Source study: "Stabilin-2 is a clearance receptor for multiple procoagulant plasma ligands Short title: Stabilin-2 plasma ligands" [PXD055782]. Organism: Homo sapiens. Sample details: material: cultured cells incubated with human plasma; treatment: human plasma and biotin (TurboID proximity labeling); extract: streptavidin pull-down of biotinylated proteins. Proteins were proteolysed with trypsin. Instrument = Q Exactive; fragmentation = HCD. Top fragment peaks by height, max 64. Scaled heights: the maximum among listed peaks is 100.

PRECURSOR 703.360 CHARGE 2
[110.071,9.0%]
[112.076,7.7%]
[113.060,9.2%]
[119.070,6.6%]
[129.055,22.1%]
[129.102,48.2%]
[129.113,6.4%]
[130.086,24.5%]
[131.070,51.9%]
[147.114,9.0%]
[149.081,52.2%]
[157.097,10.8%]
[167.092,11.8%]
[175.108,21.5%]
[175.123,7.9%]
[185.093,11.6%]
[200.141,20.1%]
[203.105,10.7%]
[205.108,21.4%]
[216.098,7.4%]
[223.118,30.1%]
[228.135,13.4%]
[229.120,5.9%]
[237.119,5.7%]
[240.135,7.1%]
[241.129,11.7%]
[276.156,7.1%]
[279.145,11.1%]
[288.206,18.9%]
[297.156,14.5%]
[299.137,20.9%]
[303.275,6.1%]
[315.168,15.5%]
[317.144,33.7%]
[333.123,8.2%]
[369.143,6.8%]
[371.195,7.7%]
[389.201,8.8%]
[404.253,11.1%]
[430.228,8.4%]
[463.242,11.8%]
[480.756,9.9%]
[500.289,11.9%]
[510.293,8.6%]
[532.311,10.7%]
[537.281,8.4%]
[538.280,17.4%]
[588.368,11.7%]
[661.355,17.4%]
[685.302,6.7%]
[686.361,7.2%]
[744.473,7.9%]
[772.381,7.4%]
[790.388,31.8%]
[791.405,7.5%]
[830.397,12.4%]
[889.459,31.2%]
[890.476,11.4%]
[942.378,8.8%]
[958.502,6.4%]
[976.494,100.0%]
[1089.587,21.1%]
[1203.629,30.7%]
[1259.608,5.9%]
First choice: TTNLSVEEQKEK - 99%
PTMs: none
Chemical formula: C58H100N16O24
Theoretical neutral mass: 1404.7096 Da
Explained intensity: 53%
Source protein: Polypeptide N-acetylgalactosaminyltransferase 3 (GALNT3, Q14435)
Residues: 130-141
Neutral mass: 1404.705 Da
Order not shown by the fragments: none
What each peak is: 976.494 (y8), 129.102 (y1-H2O), 317.144 (b3), 790.388 (y6), 889.459 (y7), 1203.629 (y10), 130.086 (y1-NH3), 175.108 (a2), 1089.587 (y9), 299.137 (b3-H2O), 200.141 (internal NL-CO), 661.355 (y5), 315.168 (internal NLS), 297.156 (internal NLS-H2O), 228.135 (internal NL), 185.093 (b2-H2O), 404.253 (y3), 203.105 (b2), 532.311 (y4), 147.114 (y1), 430.228 (b4), 216.098 (internal TN), 772.381 (y6-H2O), 276.156 (y2), 958.502 (y8-H2O), 229.120 (internal VE), 1259.608 (b11)